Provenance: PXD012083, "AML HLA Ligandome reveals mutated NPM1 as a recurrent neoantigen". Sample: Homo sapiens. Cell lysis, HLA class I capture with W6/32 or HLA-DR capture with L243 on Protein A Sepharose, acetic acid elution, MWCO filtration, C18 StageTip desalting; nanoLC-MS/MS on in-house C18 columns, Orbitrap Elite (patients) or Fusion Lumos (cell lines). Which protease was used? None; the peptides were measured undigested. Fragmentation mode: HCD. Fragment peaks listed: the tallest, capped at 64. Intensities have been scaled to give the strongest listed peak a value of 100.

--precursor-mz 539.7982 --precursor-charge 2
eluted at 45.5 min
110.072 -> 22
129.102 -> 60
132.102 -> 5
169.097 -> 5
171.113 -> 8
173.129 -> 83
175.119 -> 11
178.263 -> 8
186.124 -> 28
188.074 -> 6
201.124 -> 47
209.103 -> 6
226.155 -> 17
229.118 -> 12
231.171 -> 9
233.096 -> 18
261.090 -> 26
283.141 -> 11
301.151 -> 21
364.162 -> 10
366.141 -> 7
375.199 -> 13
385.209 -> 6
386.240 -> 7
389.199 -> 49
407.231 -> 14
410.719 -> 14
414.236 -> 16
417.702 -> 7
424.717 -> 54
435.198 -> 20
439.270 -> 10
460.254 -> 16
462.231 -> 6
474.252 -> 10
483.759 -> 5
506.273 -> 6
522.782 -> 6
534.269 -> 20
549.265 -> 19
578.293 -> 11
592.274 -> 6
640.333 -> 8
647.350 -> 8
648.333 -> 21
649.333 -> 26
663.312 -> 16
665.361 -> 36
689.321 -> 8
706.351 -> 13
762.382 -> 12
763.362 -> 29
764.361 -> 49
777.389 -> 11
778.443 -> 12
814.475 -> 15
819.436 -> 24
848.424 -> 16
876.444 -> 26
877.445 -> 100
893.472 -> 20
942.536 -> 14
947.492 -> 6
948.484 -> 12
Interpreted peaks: 110.072 -> Imm-H | 132.102 -> y_1+ | 169.097 -> b_2-NH3+ | 186.124 -> b_2+ | 231.171 -> y_2+ | 283.141 -> b_3-H2O+ | 301.151 -> b_3+ | 364.162 -> internal PEH | 386.240 -> a_4+ | 389.199 -> b_7++ | 414.236 -> b_4+ | 424.717 -> b_8++ | 435.198 -> internal PEHA | 439.270 -> y_4+ | 474.252 -> b_9++ | 534.269 -> internal PEHAV | 640.333 -> b_6+ | 647.350 -> y_6-H2O+ | 665.361 -> y_6+ | 777.389 -> b_7+ | 778.443 -> y_7+ | 848.424 -> b_8+ | 893.472 -> y_8+ | 947.492 -> b_9+
Plausible peptides:
1. GKDLPEHAVL	99%
Modified residues: none
Molecular formula: C48H79N13O15
Theoretical neutral mass: 1077.5819 Da
Mass error: -0.0 ppm
Intensity explained: 34%
Bonds covered: 7 of 9
Protein: Heterogeneous nuclear ribonucleoprotein U (HNRNPU, Q00839)
Position in protein: 625-634
Species: Homo sapiens
Probable second peptide in the scan: TVIDVSTADR (2+, m/z 538.78): 175.119 -> y_1+ | 201.124 -> b_2+ | 462.231 -> y_4+ | 549.265 -> y_5+ | 648.333 -> y_6+ | 763.362 -> y_7+ | 876.444 -> y_8+